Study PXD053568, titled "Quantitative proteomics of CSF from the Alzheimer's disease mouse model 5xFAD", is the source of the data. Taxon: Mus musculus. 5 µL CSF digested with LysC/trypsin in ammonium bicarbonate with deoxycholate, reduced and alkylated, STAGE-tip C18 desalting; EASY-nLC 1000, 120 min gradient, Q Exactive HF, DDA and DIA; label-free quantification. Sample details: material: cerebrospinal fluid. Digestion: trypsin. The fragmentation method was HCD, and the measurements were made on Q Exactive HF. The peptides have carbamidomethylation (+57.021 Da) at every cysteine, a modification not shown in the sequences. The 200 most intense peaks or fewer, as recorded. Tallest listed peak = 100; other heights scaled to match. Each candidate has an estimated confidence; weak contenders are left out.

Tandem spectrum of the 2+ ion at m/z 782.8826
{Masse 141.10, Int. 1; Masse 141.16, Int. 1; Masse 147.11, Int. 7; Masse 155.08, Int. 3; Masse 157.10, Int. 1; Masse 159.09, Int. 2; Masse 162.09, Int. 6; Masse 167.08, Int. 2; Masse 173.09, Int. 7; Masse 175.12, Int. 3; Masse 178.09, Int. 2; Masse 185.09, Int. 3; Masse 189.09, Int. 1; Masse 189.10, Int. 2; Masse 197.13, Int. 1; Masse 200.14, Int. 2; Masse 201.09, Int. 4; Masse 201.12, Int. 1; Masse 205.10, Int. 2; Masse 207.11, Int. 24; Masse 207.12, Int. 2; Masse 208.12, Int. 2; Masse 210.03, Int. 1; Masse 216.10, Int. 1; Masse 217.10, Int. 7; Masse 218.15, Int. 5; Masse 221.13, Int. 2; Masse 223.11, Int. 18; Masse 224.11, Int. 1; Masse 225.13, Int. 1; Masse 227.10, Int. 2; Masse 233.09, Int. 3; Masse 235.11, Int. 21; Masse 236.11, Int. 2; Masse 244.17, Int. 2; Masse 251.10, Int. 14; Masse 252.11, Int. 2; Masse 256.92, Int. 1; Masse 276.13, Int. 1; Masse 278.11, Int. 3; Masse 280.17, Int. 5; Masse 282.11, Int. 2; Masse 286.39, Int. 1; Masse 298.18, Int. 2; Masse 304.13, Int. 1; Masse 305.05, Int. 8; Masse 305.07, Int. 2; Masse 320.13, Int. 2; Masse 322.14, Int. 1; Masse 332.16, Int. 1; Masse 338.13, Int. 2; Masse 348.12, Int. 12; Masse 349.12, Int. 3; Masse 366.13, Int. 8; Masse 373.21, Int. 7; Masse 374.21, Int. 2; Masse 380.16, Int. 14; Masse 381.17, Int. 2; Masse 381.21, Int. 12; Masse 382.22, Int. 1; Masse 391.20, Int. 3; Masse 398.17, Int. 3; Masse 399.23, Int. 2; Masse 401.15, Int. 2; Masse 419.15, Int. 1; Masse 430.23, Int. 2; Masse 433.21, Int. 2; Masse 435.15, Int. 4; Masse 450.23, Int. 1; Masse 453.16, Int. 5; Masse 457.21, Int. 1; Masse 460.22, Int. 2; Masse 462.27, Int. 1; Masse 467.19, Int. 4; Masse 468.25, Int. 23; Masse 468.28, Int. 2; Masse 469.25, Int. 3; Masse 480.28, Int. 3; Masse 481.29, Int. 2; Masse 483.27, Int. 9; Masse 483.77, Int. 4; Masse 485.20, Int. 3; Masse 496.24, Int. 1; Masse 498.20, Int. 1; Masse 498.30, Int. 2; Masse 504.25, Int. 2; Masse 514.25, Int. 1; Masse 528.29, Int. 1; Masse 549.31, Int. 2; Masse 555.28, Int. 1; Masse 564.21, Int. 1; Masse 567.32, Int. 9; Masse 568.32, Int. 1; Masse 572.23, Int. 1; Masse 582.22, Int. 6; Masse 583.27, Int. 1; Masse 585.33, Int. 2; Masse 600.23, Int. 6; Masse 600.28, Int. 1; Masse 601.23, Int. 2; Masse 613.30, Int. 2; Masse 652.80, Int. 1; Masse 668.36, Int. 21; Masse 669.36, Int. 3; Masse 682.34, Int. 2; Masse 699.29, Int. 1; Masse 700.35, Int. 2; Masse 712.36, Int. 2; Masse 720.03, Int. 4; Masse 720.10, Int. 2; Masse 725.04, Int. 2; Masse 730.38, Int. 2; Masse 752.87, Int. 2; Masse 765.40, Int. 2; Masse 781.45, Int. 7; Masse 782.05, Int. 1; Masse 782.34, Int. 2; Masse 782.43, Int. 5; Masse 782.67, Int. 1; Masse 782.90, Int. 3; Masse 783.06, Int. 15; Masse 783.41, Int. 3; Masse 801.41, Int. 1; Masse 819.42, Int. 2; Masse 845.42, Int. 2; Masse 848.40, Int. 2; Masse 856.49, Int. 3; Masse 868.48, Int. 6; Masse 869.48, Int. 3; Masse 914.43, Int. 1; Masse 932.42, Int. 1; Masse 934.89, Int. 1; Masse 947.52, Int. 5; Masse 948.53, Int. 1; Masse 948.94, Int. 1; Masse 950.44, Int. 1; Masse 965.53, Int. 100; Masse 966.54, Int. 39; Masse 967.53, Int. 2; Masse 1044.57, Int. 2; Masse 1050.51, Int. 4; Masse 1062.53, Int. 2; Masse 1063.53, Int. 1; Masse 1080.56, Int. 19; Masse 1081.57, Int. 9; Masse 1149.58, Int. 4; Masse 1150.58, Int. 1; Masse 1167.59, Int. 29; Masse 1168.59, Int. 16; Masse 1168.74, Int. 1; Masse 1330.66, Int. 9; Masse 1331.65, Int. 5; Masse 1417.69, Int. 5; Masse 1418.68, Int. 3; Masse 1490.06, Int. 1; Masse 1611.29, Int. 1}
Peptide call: FSYSDPSITVSYAK, 99%
PTMs: none | Mass error: +3.2 ppm | Bond coverage: 12 of 13 | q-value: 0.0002 | Source protein: Reelin (Reln, Q60841) | Observed mass: 1563.751 Da
Annotation: y9 (965.53), y9 M+1 (966.54), y11 (1167.59), a2 (207.11), y4 (468.25), y6 (668.36), b2 (235.11), y10 (1080.56), internal SY-CO (223.11), y11 M+1 (1168.59), internal SY (251.10), b3-H2O (380.16), y3 (381.21), internal YSD-H2O (348.12), y9²⁺ (483.27), y12 (1330.66), y10 M+1 (1081.57), y5 (567.32), internal YSD (366.13), b2-H2O (217.10), y1 (147.11), b5-H2O (582.22), y8 (868.48), b5 (600.23), y13 (1417.69), y12 M+1 (1331.65), y2 (218.15), internal SYSD (453.16), y9-H2O (947.52), internal PSI-H2O (280.17), y9²⁺ M+1 (483.77), b4-H2O (467.19), y11-H2O (1149.58), internal SY-H2O (233.09), y13 M+1 (1418.68), internal PS (185.09), y6 M+1 (669.36), y8 M+1 (869.48), y4 M+1 (469.25), b4 (485.20), b3 (398.17), internal YSD-H2O M+1 (349.12), y5-H2O (549.31), internal PSI (298.18), internal PSIT (399.23), b3-H2O M+1 (381.17), internal SYS (338.13), internal SYS-H2O (320.13), a2 M+1 (208.12), b2 M+1 (236.11), internal PS-H2O (167.08), y2-H2O (200.14), b5 M+1 (601.23), internal SY M+1 (252.11), y9 M+2 (967.53), internal PSITVS (585.33), internal PSITV (498.30), y5 M+1 (568.32), y4-H2O (450.23), internal SYA-H2O (304.13), y2-NH3 (201.12), y11-H2O M+1 (1150.58), a4 (457.21), y9-H2O M+1 (948.53), internal SYA (322.14), y3 M+1 (382.22), internal SY-CO M+1 (224.11), internal PS-CO (157.10)